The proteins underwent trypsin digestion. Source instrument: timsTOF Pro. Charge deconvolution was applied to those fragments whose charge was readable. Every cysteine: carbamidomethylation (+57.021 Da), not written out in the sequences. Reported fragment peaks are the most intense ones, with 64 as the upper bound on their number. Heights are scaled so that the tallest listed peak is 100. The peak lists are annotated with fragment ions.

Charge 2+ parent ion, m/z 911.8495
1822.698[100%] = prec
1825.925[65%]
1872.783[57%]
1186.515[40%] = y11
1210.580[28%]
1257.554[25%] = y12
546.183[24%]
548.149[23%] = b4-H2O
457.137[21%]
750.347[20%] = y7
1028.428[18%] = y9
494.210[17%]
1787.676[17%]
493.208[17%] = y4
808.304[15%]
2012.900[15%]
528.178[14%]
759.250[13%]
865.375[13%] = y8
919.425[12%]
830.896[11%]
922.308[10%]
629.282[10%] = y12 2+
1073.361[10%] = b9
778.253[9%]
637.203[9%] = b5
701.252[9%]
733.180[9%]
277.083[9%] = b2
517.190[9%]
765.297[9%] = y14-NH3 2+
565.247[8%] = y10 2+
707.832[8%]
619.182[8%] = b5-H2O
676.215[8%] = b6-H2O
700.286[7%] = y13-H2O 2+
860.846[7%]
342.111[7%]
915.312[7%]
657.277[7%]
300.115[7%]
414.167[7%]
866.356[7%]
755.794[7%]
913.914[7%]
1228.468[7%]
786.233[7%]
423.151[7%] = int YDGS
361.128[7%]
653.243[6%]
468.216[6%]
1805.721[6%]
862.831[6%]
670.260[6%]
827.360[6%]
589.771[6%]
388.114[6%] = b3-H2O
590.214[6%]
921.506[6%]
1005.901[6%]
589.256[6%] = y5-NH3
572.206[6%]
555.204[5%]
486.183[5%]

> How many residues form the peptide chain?
Length: 16 residues.

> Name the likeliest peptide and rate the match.
EM[+15.9949]ECAGTYDGSIDACK (prob. 99%)

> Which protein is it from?
Complement factor I (CFI, P05156), residues 507 to 522.

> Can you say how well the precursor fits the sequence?
We calculate m/z 911.8501, so the error is -0.6 ppm.